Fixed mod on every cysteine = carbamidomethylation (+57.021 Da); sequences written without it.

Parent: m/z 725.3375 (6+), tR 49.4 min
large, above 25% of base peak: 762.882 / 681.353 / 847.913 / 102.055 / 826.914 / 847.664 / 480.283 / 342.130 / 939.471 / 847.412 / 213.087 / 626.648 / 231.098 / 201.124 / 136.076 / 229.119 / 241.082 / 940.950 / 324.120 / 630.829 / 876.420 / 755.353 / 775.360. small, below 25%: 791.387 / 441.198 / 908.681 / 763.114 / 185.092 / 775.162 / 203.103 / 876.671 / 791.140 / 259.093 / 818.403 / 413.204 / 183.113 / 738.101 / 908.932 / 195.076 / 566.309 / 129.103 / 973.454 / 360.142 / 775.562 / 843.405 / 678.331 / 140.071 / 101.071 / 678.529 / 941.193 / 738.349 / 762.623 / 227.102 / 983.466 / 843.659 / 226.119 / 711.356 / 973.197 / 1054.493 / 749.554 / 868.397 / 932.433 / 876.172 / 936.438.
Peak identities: 762.882 (y12++), 681.353 (y11++), 102.055 (a1), 826.914 (y13++), 480.283 (y7++), 342.130 (b3-H2O), 939.471 (y15++), 213.087 (b2-H2O), 626.648 (y15+++), 231.098 (b2), 201.124 (internal-VT), 136.076 (immonium Y), 229.119 (internal-EV), 241.082 (internal-EE-H2O), 630.829 (y10++), 441.198 (b4-H2O), 203.103 (a2), 259.093 (internal-EE), 818.403 (y13-NH3++), 183.113 (internal-VT-H2O), 566.309 (y9++), 360.142 (b3), 101.071 (immonium Q), 227.102 (internal-PE), 983.466 (y23+++), 226.119 (internal-QP)
Best hit: ETEVEEEDPELVTCKHQCQQPQQYTEGDKRVCLQR - good, 90%
Mods: only the fixed ones
Formula: C178H284N54O67S3
Monoisotopic mass: 4345.9638 Da
Mass error: +4.0 ppm
Explained intensity: 54%
Neutral mass: 4345.981 Da
Order taken from the database: E1-T2, V4-V12, T13-Q20, P21-Q22, G27-D28, K29-R35

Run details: Sample details: material: tempeh; extract: SDS lysate, S-Trap tryptic peptides. For digestion, trypsin was used. For these measurements the instrument was Orbitrap Exploris 480 and fragmentation was done by HCD.